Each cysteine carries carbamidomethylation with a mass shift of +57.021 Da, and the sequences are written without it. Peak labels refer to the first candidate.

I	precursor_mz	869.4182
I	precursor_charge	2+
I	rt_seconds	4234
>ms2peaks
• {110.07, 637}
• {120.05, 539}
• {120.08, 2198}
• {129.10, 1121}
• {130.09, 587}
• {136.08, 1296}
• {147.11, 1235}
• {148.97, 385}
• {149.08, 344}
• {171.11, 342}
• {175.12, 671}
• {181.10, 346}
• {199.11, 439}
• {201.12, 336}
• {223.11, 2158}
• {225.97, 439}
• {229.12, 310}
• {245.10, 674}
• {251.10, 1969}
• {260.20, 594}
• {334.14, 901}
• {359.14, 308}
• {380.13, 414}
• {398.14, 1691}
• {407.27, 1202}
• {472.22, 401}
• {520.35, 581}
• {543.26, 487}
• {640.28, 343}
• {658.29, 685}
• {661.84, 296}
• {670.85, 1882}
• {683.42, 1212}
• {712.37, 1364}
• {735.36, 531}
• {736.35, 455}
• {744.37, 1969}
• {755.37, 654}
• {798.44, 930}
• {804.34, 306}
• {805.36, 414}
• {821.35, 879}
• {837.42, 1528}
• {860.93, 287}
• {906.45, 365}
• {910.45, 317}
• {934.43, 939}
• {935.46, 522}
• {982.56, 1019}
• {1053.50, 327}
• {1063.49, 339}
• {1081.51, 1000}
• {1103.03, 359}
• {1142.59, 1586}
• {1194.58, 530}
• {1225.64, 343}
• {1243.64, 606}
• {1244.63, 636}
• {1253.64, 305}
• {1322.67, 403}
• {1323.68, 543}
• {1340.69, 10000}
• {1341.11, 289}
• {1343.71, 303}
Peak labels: 1340.69 (y11+), 120.08 (Imm-F), 223.11 (a2+), 251.10 (b2+), 744.37 (y12++), 670.85 (y11++), 398.14 (b3+), 1142.59 (y9+), 837.42 (parent-CH4SO++), 712.37 (y12-CH4SO++), 136.08 (Imm-Y), 147.11 (y1+), 683.42 (y5+), 407.27 (y3+), 129.10 (y1-H2O+), 982.56 (y8+), 798.44 (y6+), 334.14 (b3-CH4SO+), 658.29 (int PTCIAD), 245.10 (int M[+15.9949]P), 1243.64 (y10+), 260.20 (y2+), 130.09 (y1-NH3+), 520.35 (y4+), 1323.68 (y11-NH3+), 735.36 (y12-H2O++), 543.26 (int PTCIA), 199.11 (int PT), 380.13 (b3-H2O+), 1322.67 (y11-H2O+), 472.22 (int PTCI), 181.10 (int PT-H2O), 1225.64 (y10-H2O+), 171.11 (int PT-CO), 359.14 (int PTC), 661.84 (y11-H2O++)
Hits:
1. SYM[+15.9949]PTCIADYIFLK - confident, 99%
Molecular formula: C80H120N16O23S2
Theoretical neutral mass: 1736.8154 Da
Intensity explained: 77%
Backbone bonds with an ion: 11 of 13
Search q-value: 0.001
Taxon: Scophthalmus maximus
Peptide ends: one end was not made by the enzyme
Residues the ladder does not order: S1-Y2, I7-A8

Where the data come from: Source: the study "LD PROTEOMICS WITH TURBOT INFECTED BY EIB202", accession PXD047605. In terms of species, the sample is from Scophthalmus maximus. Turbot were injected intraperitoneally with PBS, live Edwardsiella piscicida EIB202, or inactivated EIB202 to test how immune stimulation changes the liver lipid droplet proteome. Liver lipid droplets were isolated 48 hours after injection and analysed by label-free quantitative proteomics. The sample: material: liver lipid droplets; time: 48 hours post-injection; treatment: PBS injection (control). Protease: trypsin. Spectra were acquired by HCD fragmentation; the instrument was Q Exactive HF.